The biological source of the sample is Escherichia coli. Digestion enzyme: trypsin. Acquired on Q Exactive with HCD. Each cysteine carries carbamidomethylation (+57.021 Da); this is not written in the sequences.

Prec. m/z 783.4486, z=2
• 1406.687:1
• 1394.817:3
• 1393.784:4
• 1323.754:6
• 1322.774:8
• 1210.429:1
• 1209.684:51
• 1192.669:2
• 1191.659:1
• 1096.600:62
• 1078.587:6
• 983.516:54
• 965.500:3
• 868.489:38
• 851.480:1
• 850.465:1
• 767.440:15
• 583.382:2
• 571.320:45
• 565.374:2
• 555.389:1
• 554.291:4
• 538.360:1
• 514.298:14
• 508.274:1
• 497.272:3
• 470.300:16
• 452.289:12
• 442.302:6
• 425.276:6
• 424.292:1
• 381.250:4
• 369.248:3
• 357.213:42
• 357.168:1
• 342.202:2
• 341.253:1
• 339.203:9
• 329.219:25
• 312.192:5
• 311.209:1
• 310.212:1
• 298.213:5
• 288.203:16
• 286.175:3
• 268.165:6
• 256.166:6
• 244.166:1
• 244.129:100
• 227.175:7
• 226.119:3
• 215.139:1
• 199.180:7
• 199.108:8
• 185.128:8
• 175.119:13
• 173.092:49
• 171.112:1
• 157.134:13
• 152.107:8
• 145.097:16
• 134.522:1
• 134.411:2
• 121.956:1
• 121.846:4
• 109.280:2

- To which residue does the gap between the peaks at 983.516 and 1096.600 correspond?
  Observed difference: 113.084. Matching residue: leucine or isoleucine (L/I). Residue mass: 113.084.

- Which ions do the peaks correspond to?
  175.119  y1 +R
288.203  y2 +I
514.298  y4 +PE
571.320  y5 +G
767.440  y6 +K(cr)
868.489  y7 +T
983.516  y8 +D
1096.600  y9 +L
1209.684  y10 +L
1322.774  y11 +I
173.092  b2 +TA
244.129  b3 +A
357.213  b4 +I
470.300  b5 +L
583.382  b6 +L
497.272  y4-NH3
554.291  y5-NH3
965.500  y8-H2O
1078.587  y9-H2O
1192.669  y10-NH3
226.119  b3-H2O
339.203  b4-H2O
452.289  b5-H2O
565.374  b6-H2O
145.097  a2
329.219  a4
442.302  a5
555.389  a6
157.134  int(AI-CO)
185.128  int(AI)
199.180  int(IL-CO)
227.175  int(IL)
256.166  int(AAI)
298.213  int(AIL)
342.202  int(LLD)
369.248  int(AAIL)

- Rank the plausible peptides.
  TAAILLDTK(cr)GPEIR
Certainty: very high, 99%

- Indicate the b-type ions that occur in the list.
  b2, b3, b4, b5 and b6.

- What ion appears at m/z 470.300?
  m/z 470.300 corresponds to b5, i.e. the first 5 residues (TAAIL), charge 1+.

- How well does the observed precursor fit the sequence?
  Taking 783.4485 as the calculated m/z, the error equals +0.1 ppm.